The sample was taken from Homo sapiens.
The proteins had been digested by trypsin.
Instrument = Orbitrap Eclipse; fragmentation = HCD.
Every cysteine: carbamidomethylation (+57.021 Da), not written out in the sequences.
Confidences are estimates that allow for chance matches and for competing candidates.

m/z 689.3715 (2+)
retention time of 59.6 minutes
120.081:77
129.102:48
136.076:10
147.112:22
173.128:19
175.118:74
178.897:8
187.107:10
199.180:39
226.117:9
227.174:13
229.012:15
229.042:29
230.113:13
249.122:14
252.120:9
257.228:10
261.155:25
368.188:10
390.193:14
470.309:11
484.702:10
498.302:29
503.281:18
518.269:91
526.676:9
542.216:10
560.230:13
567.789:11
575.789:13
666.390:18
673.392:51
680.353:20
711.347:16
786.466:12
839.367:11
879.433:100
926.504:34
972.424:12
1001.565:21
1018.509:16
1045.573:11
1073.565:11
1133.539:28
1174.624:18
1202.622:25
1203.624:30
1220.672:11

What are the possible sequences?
{"FTQTNIGIIENK": 0.99}

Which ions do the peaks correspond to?
120.08 F immonium, 673.39 y_6, 129.10 y_1-H2O, 261.16 y_2, 147.11 y_1, 1001.57 y_9, 503.28 y_4, 390.19 y_3, 249.12 b_2, 786.47 y_7

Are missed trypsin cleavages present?
No site was missed.

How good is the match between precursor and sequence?
Error in ppm: -1.1 (calculated m/z 689.3723).

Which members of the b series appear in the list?
b2.